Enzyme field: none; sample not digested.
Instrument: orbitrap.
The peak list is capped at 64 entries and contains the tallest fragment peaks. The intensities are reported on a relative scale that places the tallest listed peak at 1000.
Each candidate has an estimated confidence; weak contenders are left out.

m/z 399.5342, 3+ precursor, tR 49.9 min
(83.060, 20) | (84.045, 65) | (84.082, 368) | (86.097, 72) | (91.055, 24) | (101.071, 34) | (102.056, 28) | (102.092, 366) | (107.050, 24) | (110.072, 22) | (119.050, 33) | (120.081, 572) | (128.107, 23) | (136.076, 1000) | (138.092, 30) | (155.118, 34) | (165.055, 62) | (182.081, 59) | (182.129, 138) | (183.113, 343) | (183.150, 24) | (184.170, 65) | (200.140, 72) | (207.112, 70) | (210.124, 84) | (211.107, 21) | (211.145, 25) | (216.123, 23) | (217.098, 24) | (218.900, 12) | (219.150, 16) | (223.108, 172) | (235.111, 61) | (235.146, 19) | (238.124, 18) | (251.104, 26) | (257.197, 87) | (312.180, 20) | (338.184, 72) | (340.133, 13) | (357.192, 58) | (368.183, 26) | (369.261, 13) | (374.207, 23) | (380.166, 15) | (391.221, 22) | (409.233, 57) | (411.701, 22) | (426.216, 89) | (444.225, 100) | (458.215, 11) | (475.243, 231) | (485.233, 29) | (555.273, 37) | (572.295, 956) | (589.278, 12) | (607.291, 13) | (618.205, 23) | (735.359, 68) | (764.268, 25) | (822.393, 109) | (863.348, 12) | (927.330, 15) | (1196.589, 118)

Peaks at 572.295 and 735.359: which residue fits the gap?
The step is 163.064; tyrosine (Y) has residue mass 163.063 and matches it.

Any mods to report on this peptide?
No, nothing to report.

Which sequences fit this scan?
QVFSYPHRY (confidence 99%)

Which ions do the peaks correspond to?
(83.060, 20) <n/a> | (84.045, 65) <Imm-Q-NH3> | (84.082, 368) <n/a> | (86.097, 72) <n/a> | (91.055, 24) <n/a> | (101.071, 34) <a1> | (102.056, 28) <n/a> | (102.092, 366) <n/a> | (107.050, 24) <n/a> | (110.072, 22) <Imm-H> | (119.050, 33) <n/a> | (120.081, 572) <Imm-F> | (128.107, 23) <n/a> | (136.076, 1000) <Imm-Y> | (138.092, 30) <n/a> | (155.118, 34) <n/a> | (165.055, 62) <n/a> | (182.081, 59) <y1> | (182.129, 138) <n/a> | (183.113, 343) <n/a> | (183.150, 24) <n/a> | (184.170, 65) <n/a> | (200.140, 72) <a2> | (207.112, 70) <n/a> | (210.124, 84) <b2-H2O> | (211.107, 21) <b2-NH3> | (211.145, 25) <n/a> | (216.123, 23) <n/a> | (217.098, 24) <n/a> | (218.900, 12) <n/a> | (219.150, 16) <n/a> | (223.108, 172) <internal-SY-CO> | (235.111, 61) <n/a> | (235.146, 19) <n/a> | (238.124, 18) <y3²⁺> | (251.104, 26) <internal-SY> | (257.197, 87) <n/a> | (312.180, 20) <n/a> | (338.184, 72) <y2> | (340.133, 13) <n/a> | (357.192, 58) <b3-H2O> | (368.183, 26) <y5²⁺> | (369.261, 13) <n/a> | (374.207, 23) <n/a> | (380.166, 15) <n/a> | (391.221, 22) <internal-PHR> | (409.233, 57) <n/a> | (411.701, 22) <y6²⁺> | (426.216, 89) <n/a> | (444.225, 100) <b4-H2O> | (458.215, 11) <y3-NH3> | (475.243, 231) <y3> | (485.233, 29) <y7²⁺> | (555.273, 37) <y4-NH3> | (572.295, 956) <y4> | (589.278, 12) <n/a> | (607.291, 13) <b5-H2O> | (618.205, 23) <n/a> | (735.359, 68) <y5> | (764.268, 25) <n/a> | (822.393, 109) <y6> | (863.348, 12) <n/a> | (927.330, 15) <n/a> | (1196.589, 118) <p>

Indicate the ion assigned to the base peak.
You are looking at Imm-Y at m/z 136.076, which corresponds to the immonium ion of tyrosine.